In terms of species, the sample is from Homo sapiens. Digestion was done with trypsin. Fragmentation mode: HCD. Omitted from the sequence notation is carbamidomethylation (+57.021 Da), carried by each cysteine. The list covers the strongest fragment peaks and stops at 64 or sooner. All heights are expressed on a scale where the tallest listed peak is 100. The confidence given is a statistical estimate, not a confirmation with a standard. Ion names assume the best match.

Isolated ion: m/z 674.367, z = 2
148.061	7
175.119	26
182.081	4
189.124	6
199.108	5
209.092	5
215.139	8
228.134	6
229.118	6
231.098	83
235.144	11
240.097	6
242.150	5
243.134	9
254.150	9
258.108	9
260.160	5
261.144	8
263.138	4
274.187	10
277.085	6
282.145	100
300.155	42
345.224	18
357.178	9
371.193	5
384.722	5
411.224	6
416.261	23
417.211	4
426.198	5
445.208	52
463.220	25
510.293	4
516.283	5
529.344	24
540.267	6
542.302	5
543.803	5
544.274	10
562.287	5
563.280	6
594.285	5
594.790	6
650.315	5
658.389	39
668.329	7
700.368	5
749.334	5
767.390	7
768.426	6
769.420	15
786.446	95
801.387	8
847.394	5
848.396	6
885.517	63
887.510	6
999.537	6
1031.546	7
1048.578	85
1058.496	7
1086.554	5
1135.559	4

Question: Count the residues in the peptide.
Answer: 11 residues long.

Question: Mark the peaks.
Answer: y1 175.119 | int(EL-CO) 215.139 | int(VQ) 228.134 | int(YV-CO) 235.144 | int(QE-H2O) 240.097 | int(AAV) 242.150 | int(EL) 243.134 | int(QE) 258.108 | int(YV) 263.138 | y2 274.187 | b2-H2O 282.145 | b2 300.155 | y3 345.224 | int(VQE) 357.178 | int(QEL) 371.193 | y7-H2O^2 384.722 | y4 416.261 | b3-H2O 445.208 | b3 463.220 | y9-NH3^2 516.283 | y5 529.344 | b4-H2O 544.274 | b4 562.287 | y6 658.389 | y7-NH3 769.420 | y7 786.446 | y8 885.517 | y9-NH3 1031.546 | y9 1048.578

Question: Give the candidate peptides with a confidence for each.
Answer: [Acetyl]-EKYVQELAAVR [almost certain]

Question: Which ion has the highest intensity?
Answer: m/z 282.145 is identified as b2-H2O, representing the first 2 residues (EK), charge 1+ after loss of water.

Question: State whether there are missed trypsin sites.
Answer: The peptide has 1, after K2.